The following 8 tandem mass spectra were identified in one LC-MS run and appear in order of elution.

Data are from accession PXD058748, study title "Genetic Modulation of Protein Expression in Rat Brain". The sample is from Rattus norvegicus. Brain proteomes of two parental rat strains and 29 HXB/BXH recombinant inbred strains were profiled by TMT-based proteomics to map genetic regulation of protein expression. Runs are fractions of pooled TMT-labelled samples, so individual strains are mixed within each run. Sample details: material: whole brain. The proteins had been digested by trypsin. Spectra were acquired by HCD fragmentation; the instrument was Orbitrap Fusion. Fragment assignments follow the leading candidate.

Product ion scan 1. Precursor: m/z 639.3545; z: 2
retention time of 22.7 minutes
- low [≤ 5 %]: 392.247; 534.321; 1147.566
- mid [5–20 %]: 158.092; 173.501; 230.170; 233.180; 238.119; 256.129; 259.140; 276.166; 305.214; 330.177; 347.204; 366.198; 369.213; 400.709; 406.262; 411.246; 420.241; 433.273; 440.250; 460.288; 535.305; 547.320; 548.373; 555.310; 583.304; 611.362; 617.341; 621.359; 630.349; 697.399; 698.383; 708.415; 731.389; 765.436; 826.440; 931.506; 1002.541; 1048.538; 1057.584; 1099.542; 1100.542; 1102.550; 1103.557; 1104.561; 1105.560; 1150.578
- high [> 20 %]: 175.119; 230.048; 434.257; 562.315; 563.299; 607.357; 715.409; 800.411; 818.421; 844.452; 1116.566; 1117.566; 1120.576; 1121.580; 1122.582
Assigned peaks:
m/z 175.119: y1
m/z 276.166: y2
m/z 347.204: y3
m/z 460.288: y4
m/z 547.320: y5
m/z 715.409: y7
m/z 844.452: y8
m/z 434.257: b1
m/z 563.299: b2
m/z 731.389: b4
m/z 818.421: b5
m/z 931.506: b6
m/z 1002.541: b7
m/z 158.092: y1-NH3
m/z 259.140: y2-NH3
m/z 330.177: y3-NH3
m/z 697.399: y7-H2O
m/z 698.383: y7-NH3
m/z 826.440: y8-H2O
m/z 800.411: b5-H2O
m/z 406.262: a1
m/z 535.305: a2
m/z 630.349: parent-H2O^2+
m/z 238.119: int. PAS-H2O
m/z 256.129: int. PAS
m/z 369.213: int. PASL
m/z 440.250: int. PASLA
m/z 305.214: whole tag
Rank 1: [TMTpro]-EEPASLATR (99%)
Mods: a TMTpro tag on the N-terminus
Theoretical neutral mass: 1276.6948 Da
Intensity explained: 41%

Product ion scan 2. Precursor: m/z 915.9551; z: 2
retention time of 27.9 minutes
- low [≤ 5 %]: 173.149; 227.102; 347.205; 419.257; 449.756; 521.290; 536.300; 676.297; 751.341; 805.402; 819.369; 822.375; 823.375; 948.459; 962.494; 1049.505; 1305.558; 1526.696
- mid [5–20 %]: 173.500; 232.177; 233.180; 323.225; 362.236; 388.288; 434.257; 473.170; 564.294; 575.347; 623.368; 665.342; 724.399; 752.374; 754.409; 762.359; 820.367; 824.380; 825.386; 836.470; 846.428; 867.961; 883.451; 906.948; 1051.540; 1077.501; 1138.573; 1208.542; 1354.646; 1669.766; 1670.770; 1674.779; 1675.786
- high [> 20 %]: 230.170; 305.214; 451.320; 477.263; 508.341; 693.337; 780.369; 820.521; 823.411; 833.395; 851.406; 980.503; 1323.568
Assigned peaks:
m/z 451.320: y1
m/z 508.341: y2
m/z 623.368: y3
m/z 754.409: y4
m/z 883.451: y5
m/z 980.503: y6
m/z 1051.540: y7
m/z 1138.573: y8
m/z 1354.646: y10
m/z 362.236: b1
m/z 477.263: b2
m/z 564.294: b3
m/z 693.337: b4
m/z 780.369: b5
m/z 851.406: b6
m/z 948.459: b7
m/z 1077.501: b8
m/z 1208.542: b9
m/z 1323.568: b10
m/z 962.494: y6-H2O
m/z 762.359: b5-H2O
m/z 833.395: b6-H2O
m/z 1305.558: b10-H2O
m/z 536.300: a3
m/z 665.342: a4
m/z 752.374: a5
m/z 823.411: a6
m/z 1049.505: a8
m/z 906.948: parent-H2O^2+
m/z 227.102: int. PE
m/z 473.170: int. PEMD
m/z 305.214: whole tag
Rank 1: [TMTpro]-GDSESAPEMDGK[TMTpro] (99%)
Mods: a TMTpro tag on the N-terminus and a TMTpro tag on K12
Theoretical neutral mass: 1829.8962 Da
Intensity explained: 70%

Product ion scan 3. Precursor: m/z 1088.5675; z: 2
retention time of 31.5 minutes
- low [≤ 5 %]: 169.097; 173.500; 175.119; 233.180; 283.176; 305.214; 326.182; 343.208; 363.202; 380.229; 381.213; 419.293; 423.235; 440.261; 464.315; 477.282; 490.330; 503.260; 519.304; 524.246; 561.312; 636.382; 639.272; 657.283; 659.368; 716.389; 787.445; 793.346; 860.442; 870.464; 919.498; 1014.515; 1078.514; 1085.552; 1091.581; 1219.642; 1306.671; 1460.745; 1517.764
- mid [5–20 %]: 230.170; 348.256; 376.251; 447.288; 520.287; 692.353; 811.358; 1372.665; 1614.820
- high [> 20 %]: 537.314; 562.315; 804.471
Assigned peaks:
m/z 175.119: y1
m/z 343.208: y3
m/z 440.261: y4
m/z 537.314: y5
m/z 636.382: y6
m/z 804.471: y8
m/z 919.498: y9
m/z 1091.581: y11
m/z 1219.642: y13
m/z 1306.671: y14
m/z 1460.745: y16
m/z 1517.764: y17
m/z 1614.820: y18
m/z 376.251: b1
m/z 447.288: b2
m/z 562.315: b3
m/z 659.368: b4
m/z 716.389: b5
m/z 870.464: b7
m/z 1014.515: b9
m/z 1085.552: b10
m/z 1372.665: b13
m/z 326.182: y3-NH3
m/z 423.235: y4-NH3
m/z 520.287: y5-NH3
m/z 787.445: y8-NH3
m/z 348.256: a1
m/z 419.293: a2
m/z 169.097: int. PA
m/z 363.202: int. PPPA
m/z 305.214: whole tag
Rank 1: [TMTpro]-AADPGPGSGAATDPAVPPPAR (99%)
Mods: a TMTpro tag on the N-terminus
Theoretical neutral mass: 2175.1245 Da
Intensity explained: 86%

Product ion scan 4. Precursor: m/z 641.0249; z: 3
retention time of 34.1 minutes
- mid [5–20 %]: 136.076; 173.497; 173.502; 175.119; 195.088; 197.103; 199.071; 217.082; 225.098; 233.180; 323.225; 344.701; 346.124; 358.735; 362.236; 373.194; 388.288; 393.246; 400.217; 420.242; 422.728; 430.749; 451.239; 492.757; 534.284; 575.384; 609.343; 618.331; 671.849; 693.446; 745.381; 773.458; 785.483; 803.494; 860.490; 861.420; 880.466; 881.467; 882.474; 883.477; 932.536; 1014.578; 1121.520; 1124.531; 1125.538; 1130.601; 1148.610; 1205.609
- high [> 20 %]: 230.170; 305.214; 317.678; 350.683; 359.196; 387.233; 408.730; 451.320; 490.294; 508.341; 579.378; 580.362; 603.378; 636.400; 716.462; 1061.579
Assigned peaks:
m/z 451.320: y1
m/z 508.341: y2
m/z 579.378: y3
m/z 636.400: y4
m/z 773.458: y5
m/z 387.233: y5^2+
m/z 860.490: y6
m/z 430.749: y6^2+
m/z 1205.609: y9
m/z 362.236: b1
m/z 490.294: b2
m/z 603.378: b3
m/z 716.462: b4
m/z 803.494: b5
m/z 932.536: b6
m/z 1061.579: b7
m/z 1148.610: b8
m/z 671.849: b10^2+
m/z 785.483: b5-H2O
m/z 1130.601: b8-H2O
m/z 575.384: a3
m/z 195.088: int. HG
m/z 197.103: int. SH-CO
m/z 199.071: int. SE-H2O
m/z 217.082: int. SE
m/z 225.098: int. SH
m/z 346.124: int. SEE
m/z 305.214: whole tag
Rank 1: [TMTpro]-GQLLSEESHGAGK[TMTpro] (99%)
Mods: a TMTpro tag on the N-terminus and a TMTpro tag on K13
Theoretical neutral mass: 1920.0562 Da
Intensity explained: 57%

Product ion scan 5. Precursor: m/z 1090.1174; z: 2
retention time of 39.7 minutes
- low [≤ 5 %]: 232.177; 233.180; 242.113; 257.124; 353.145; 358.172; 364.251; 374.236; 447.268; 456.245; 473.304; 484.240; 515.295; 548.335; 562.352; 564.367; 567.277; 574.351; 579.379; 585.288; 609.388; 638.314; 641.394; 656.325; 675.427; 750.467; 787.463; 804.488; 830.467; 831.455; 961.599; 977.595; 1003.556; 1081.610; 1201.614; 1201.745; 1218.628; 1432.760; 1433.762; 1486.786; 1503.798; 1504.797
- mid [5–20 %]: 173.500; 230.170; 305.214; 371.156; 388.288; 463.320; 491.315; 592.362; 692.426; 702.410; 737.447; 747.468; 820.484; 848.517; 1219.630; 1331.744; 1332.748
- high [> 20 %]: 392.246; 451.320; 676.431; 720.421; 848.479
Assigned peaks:
m/z 451.320: y1
m/z 579.379: y2
m/z 676.431: y3
m/z 747.468: y4
m/z 848.517: y5
m/z 961.599: y6
m/z 1331.744: y10
m/z 392.246: b1
m/z 491.315: b2
m/z 592.362: b3
m/z 720.421: b4
m/z 848.479: b5
m/z 1218.628: b9
m/z 1432.760: b11
m/z 1503.798: b12
m/z 562.352: y2-NH3
m/z 473.304: b2-H2O
m/z 574.351: b3-H2O
m/z 702.410: b4-H2O
m/z 830.467: b5-H2O
m/z 831.455: b5-NH3
m/z 364.251: a1
m/z 463.320: a2
m/z 564.367: a3
m/z 692.426: a4
m/z 820.484: a5
m/z 1081.610: parent-NH3^2+
m/z 242.113: int. PGS
m/z 257.124: int. QQ
m/z 358.172: int. TQQ
m/z 371.156: int. PGSE
m/z 484.240: int. PGSEI
m/z 585.288: int. PGSEIT
m/z 305.214: whole tag
m/z 1504.797: b12 13C
Rank 1: [TMTpro]-SVTQQPGSEITAPQK[TMTpro] (99%)
Mods: a TMTpro tag on the N-terminus and a TMTpro tag on K15
Theoretical neutral mass: 2178.2141 Da
Intensity explained: 76%

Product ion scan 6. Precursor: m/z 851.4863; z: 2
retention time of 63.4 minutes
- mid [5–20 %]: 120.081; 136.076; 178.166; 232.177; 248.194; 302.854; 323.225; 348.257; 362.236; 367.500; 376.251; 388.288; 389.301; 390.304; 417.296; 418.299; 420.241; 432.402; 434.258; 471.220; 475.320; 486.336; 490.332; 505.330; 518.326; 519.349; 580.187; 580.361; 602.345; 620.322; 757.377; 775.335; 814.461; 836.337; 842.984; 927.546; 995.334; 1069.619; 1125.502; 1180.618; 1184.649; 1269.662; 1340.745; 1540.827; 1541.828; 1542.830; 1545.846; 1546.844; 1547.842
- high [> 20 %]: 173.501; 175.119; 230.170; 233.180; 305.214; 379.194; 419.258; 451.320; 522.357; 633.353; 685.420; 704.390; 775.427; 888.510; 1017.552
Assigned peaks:
m/z 451.320: y1
m/z 522.357: y2
m/z 685.420: y3
m/z 814.461: y4
m/z 927.546: y5
m/z 1069.619: y7
m/z 1184.649: y8
m/z 1340.745: y10
m/z 362.236: b1
m/z 419.258: b2
m/z 518.326: b3
m/z 633.353: b4
m/z 704.390: b5
m/z 775.427: b6
m/z 888.510: b7
m/z 1017.552: b8
m/z 1180.618: b9
m/z 505.330: y2-NH3
m/z 490.332: a3
m/z 136.076: immonium Y
m/z 305.214: whole tag
Rank 1: [TMTpro]-GGVDAALEYAK[TMTpro] (99%)
Mods: a TMTpro tag on the N-terminus and a TMTpro tag on K11
Theoretical neutral mass: 1700.9594 Da
Intensity explained: 49%

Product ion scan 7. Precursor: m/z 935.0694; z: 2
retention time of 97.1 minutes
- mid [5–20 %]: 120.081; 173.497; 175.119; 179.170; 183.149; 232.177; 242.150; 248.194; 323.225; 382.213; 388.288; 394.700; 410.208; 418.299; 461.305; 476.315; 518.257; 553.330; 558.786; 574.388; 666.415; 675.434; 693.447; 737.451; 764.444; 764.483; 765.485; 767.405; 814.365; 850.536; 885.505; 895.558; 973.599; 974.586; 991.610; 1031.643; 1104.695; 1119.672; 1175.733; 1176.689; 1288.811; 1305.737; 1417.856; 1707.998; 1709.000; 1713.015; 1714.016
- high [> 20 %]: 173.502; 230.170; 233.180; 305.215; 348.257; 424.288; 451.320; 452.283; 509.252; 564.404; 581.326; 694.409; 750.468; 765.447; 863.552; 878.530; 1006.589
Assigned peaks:
m/z 451.320: y1
m/z 564.404: y2
m/z 693.447: y3
m/z 750.468: y4
m/z 863.552: y5
m/z 991.610: y6
m/z 1104.695: y7
m/z 1175.733: y8
m/z 1288.811: y9
m/z 1417.856: y10
m/z 452.283: b1
m/z 581.326: b2
m/z 694.409: b3
m/z 765.447: b4
m/z 878.530: b5
m/z 1006.589: b6
m/z 1119.672: b7
m/z 1176.689: b8
m/z 1305.737: b9
m/z 675.434: y3-H2O
m/z 973.599: y6-H2O
m/z 974.586: y6-NH3
m/z 424.288: a1
m/z 553.330: a2
m/z 666.415: a3
m/z 737.451: a4
m/z 850.536: a5
m/z 242.150: int. LQ
m/z 120.081: immonium F
m/z 305.215: whole tag
Rank 1: [TMTpro]-FELALQLGELK[TMTpro] (99%)
Mods: a TMTpro tag on the N-terminus and a TMTpro tag on K11
Theoretical neutral mass: 1868.1268 Da
Intensity explained: 68%

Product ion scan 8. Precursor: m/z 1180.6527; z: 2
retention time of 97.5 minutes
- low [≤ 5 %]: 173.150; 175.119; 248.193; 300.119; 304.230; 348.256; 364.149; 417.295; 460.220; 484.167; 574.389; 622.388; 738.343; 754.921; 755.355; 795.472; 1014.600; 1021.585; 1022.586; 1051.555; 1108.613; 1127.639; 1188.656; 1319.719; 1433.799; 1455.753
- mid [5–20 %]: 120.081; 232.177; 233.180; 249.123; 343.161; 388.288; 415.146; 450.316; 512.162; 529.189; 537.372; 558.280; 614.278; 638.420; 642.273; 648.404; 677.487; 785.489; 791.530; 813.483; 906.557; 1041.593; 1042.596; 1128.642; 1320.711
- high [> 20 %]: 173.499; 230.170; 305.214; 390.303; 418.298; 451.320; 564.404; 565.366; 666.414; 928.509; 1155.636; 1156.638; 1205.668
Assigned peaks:
m/z 451.320: y1
m/z 564.404: y2
m/z 677.487: y3
m/z 791.530: y4
m/z 906.557: y5
m/z 1021.585: y6
m/z 1108.613: y7
m/z 1205.668: y8
m/z 1319.719: y9
m/z 418.298: b1
m/z 565.366: b2
m/z 666.414: b3
m/z 813.483: b4
m/z 928.509: b5
m/z 1041.593: b6
m/z 1155.636: b7
m/z 648.404: b3-H2O
m/z 795.472: b4-H2O
m/z 390.303: a1
m/z 537.372: a2
m/z 638.420: a3
m/z 785.489: a4
m/z 1127.639: a7
m/z 249.123: int. FT
m/z 300.119: int. PSD
m/z 343.161: int. DLN
m/z 364.149: int. TFD
m/z 415.146: int. PSDD
m/z 529.189: int. PSDDN
m/z 642.273: int. PSDDNI
m/z 120.081: immonium F
m/z 305.214: whole tag
m/z 1022.586: y6 13C
m/z 1042.596: b6 13C
m/z 1128.642: a7 13C
m/z 1156.638: b7 13C
m/z 1320.711: y9 13C
Rank 1: [TMTpro]-LFTFDLNPSDDNILK[TMTpro] (99%)
Mods: a TMTpro tag on the N-terminus and a TMTpro tag on K15
Theoretical neutral mass: 2359.2921 Da
Intensity explained: 80%